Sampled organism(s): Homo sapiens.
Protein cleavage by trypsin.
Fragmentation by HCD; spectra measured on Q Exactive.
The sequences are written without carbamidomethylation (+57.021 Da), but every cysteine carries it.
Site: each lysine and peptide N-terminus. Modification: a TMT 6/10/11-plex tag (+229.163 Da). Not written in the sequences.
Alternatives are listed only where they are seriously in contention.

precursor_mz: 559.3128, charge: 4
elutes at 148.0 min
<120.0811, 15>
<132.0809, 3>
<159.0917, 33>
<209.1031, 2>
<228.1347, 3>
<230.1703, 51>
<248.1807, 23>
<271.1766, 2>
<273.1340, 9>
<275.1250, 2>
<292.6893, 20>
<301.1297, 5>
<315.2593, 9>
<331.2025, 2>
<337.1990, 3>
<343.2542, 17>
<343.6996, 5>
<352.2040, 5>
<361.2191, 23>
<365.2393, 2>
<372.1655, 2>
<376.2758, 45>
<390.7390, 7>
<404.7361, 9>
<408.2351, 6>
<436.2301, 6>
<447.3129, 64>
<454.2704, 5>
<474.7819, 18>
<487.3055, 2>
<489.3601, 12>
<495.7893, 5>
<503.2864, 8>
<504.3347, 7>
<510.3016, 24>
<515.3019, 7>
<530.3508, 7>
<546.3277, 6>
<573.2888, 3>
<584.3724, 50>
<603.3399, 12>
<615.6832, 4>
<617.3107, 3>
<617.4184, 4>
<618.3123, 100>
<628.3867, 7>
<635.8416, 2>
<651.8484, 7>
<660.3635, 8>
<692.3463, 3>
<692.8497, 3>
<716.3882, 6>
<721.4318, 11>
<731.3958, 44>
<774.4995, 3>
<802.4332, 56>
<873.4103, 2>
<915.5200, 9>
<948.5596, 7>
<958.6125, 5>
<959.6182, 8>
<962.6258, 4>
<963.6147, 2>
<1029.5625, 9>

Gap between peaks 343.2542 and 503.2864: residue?
The separation is 160.0322, consistent with cysteine (C) with carbamidomethylation at residue mass 160.0306.

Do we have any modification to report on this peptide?
None to report.

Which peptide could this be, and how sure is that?
ICDIAINWAGGLHHAK (secure, 99%)

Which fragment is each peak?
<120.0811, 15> unassigned
<132.0809, 3> unassigned
<159.0917, 33> imm(W)
<209.1031, 2> int HA
<228.1347, 3> int IN
<230.1703, 51> tag ion
<248.1807, 23> unassigned
<271.1766, 2> unassigned
<273.1340, 9> int NW-CO
<275.1250, 2> int HH
<292.6893, 20> y3 2+
<301.1297, 5> int NW
<315.2593, 9> a1
<331.2025, 2> unassigned
<337.1990, 3> unassigned
<343.2542, 17> b1
<343.6996, 5> unassigned
<352.2040, 5> unassigned
<361.2191, 23> y4 2+
<365.2393, 2> unassigned
<372.1655, 2> int NWA
<376.2758, 45> y1
<390.7390, 7> unassigned
<404.7361, 9> unassigned
<408.2351, 6> unassigned
<436.2301, 6> unassigned
<447.3129, 64> y2
<454.2704, 5> unassigned
<474.7819, 18> y7 2+
<487.3055, 2> unassigned
<489.3601, 12> unassigned
<495.7893, 5> unassigned
<503.2864, 8> b2
<504.3347, 7> unassigned
<510.3016, 24> y8 2+
<515.3019, 7> unassigned
<530.3508, 7> unassigned
<546.3277, 6> unassigned
<573.2888, 3> unassigned
<584.3724, 50> y3
<603.3399, 12> y9 2+
<615.6832, 4> unassigned
<617.3107, 3> unassigned
<617.4184, 4> unassigned
<618.3123, 100> b3
<628.3867, 7> unassigned
<635.8416, 2> unassigned
<651.8484, 7> y10-NH3 2+
<660.3635, 8> y10 2+
<692.3463, 3> unassigned
<692.8497, 3> unassigned
<716.3882, 6> unassigned
<721.4318, 11> y4
<731.3958, 44> b4
<774.4995, 3> unassigned
<802.4332, 56> b5
<873.4103, 2> unassigned
<915.5200, 9> b6
<948.5596, 7> y7
<958.6125, 5> unassigned
<959.6182, 8> unassigned
<962.6258, 4> unassigned
<963.6147, 2> unassigned
<1029.5625, 9> b7

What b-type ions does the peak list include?
b1, b2, b3, b4, b5, b6 and b7.

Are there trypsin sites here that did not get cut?
None present.